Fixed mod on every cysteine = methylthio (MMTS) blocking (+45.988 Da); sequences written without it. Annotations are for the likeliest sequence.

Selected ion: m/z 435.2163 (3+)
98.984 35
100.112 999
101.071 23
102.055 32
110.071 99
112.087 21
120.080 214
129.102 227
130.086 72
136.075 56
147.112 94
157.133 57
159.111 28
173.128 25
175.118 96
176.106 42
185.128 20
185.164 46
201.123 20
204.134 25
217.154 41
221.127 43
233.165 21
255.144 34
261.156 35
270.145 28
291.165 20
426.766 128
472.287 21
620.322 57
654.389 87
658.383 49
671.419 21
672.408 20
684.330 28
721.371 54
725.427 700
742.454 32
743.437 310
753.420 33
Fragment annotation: 147.112 -> y1; 261.156 -> y2; 129.102 -> y1-H2O; 130.086 -> y1-NH3; 472.287 -> b4-H2O; 102.055 -> imm(E); 120.080 -> imm(F); 136.075 -> imm(Y)
Match: KLFTNM[Oxidation]EYNK
Estimated probability: 0.60
Other contenders: another sequence or form 0.40
Precursor neutral mass: 1302.627 Da

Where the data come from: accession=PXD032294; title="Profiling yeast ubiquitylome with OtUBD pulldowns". The sample comes from Saccharomyces cerevisiae. Conditions of this sample: material: whole cell lysate, affinity pulldown eluate; medium: YPD; time: mid-exponential phase. Protein digestion was performed with trypsin. Data acquired on Q Exactive.